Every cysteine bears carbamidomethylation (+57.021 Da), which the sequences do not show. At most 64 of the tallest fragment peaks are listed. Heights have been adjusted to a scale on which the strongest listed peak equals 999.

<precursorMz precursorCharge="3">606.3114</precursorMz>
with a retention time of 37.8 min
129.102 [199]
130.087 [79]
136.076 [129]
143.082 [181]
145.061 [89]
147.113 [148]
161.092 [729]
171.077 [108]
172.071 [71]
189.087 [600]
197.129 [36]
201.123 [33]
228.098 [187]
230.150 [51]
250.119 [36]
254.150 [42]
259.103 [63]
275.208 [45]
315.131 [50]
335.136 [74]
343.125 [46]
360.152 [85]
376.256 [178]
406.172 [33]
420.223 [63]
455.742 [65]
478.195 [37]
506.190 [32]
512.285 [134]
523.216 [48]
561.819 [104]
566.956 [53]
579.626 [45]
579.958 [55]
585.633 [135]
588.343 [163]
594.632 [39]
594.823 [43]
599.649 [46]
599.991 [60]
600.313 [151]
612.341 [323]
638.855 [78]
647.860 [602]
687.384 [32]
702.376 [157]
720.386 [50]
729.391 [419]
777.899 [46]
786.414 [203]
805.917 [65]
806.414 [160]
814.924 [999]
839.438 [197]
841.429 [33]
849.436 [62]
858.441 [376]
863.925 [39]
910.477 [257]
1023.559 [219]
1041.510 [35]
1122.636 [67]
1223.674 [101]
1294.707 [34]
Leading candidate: TSGNYATVIAHNPDTKK (very high)
Calculated mass: 1815.9115 Da
Precursor error: +0.5 ppm
Matched intensity: 87%
Backbone bonds with an ion: 14 of 16
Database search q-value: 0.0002
Species: Pristionchus pacificus
Precursor neutral mass: 1815.912 Da
Ions assigned:
- y15^2+, 814.924
- a2, 161.092
- y12^2+, 647.860
- b2, 189.087
- y13^2+, 729.391
- y16^2+, 858.441
- y11^2+, 612.341
- y8, 910.477
- y9, 1023.559
- y14^2+, 786.414
- y1-18, 129.102
- y7, 839.438
- b3-18, 228.098
- y3, 376.256
- y15-17^2+, 806.414
- y6, 702.376
- precursor-18^3+, 600.313
- y1, 147.113
- y9^2+, 512.285
- Y immonium, 136.076
- b2-18, 171.077
- y10^2+, 561.819
- y11, 1223.674
- int SG, 145.061
- b4, 360.152
- y1-17, 130.087
- y12-18^2+, 638.855
- int GNY, 335.136
- int GN, 172.071
- y10, 1122.636
- y8^2+, 455.742
- y15-18^2+, 805.917
- y7^2+, 420.223
- int SGN, 259.103
- y16-18^2+, 849.436
- int TK, 230.150
- y13-18^2+, 720.386
- b5, 523.216
- b4-17, 343.125
- y14-17^2+, 777.899
- y2, 275.208
- y12, 1294.707
- int GNYA, 406.172
- int TV, 201.123
- b5-17, 506.190

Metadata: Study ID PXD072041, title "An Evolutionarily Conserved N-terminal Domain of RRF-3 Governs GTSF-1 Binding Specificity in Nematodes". The study covers Caenorhabditis briggsae and Pristionchus pacificus. Conditions of this sample: material: whole animals (gravid adults); genotype: wild type; treatment: IgG control (rabbit IgG); time: adult; extract: immunoprecipitation. Digestion enzyme: trypsin. The peptide ions were fragmented by HCD; the mass spectrometer was Q Exactive Plus.